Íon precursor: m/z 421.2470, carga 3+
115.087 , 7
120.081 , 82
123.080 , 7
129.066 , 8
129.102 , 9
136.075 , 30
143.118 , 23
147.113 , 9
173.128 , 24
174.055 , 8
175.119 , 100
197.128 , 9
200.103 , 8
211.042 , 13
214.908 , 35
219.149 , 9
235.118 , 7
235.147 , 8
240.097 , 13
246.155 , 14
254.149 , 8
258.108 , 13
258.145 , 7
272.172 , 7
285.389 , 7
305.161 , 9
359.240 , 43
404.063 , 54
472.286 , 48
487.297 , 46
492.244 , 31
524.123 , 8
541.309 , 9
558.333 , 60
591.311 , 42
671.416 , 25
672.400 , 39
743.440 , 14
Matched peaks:
175.119  y(1) +R
246.155  y(2) +A
359.240  y(3) +L
487.297  y(4) +Q
558.333  y(5) +A
671.416  y(6) +L
258.145  b(2) +KE
492.244  b(4) +YA
591.311  b(5) +V
541.309  y(5)-NH3
200.103  internal AQ
136.075  immonium Y
Ranked matches:
1) KEYAVLAQLAR 99%
Modifications: none
Chemical formula: C57H96N16O16
Precursor error: +0.1 ppm
Intensity explained: 47%
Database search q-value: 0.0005
Observed mass: 1260.719 Da

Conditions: The peptides result from digestion with trypsin. Instrument | Q Exactive HF.